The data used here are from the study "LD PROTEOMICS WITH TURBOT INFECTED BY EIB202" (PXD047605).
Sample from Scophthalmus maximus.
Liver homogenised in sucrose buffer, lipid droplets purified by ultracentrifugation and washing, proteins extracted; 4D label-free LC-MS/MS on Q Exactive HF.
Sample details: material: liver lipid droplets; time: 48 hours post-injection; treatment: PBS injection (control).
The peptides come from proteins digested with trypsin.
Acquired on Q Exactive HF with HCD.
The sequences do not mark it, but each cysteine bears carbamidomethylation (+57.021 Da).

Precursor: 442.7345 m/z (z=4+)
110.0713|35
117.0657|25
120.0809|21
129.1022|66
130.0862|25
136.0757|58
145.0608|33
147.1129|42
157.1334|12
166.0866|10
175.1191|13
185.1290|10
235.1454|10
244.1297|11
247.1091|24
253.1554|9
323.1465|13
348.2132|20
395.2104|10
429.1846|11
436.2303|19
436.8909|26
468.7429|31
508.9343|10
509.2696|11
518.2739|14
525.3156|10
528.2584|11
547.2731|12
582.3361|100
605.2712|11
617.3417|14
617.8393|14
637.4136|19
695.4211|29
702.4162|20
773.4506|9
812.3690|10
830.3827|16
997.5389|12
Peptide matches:
  SGVYQHVSGSALGGHAIK 0.90
Theoretical neutral mass: 1766.9064 Da; Intensity explained: 65%; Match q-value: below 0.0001; Order not fixed by the main ion series: S1-G2, Y4-Q5, H6-V7, S8-A11, G14-I17
Fragment assignments: 582.3361 = y6 | 129.1022 = y1-H2O | 136.0757 = imm Y | 147.1129 = y1 | 110.0713 = imm H | 145.0608 = b2 | 695.4211 = y7 | 130.0862 = y1-NH3 | 117.0657 = a2 | 348.2132 = y7^2 | 617.8393 = y13^2 iso1 | 617.3417 = y13^2 | 323.1465 = GGHA internal | 997.5389 = y11 | 157.1334 = AL-CO internal | 244.1297 = b3 | 509.2696 = y15^3 iso1 | 528.2584 = VYQH internal | 508.9343 = y15^3 | 185.1290 = AL internal | 525.3156 = y5